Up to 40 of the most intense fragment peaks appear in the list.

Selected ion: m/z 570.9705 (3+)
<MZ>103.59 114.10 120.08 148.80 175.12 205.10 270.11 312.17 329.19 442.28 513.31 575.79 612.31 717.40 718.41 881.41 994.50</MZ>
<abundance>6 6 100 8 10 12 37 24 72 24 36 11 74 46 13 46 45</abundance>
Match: (+26)-KDWGVPGDLFGALPGR (confidence 35%)
Interpreted peaks: 120.08: Imm-F, 175.12: y1, 205.10: internal-FG, 270.11: internal-PGD, 312.17: y3-NH3, 329.19: y3, 442.28: y4, 513.31: y5, 612.31: b5, 717.40: y7, 881.41: b8, 994.50: b9

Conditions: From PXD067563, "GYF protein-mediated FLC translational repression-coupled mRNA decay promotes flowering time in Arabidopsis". Sample species: Arabidopsis thaliana. The sample: material: seedlings; time: 1 week old; genotype: wild type; treatment: GFP-Trap pull-down; extract: GFP-Trap immunoprecipitate, on-bead digest. Protease used: trypsin. Setup: Orbitrap Eclipse, HCD.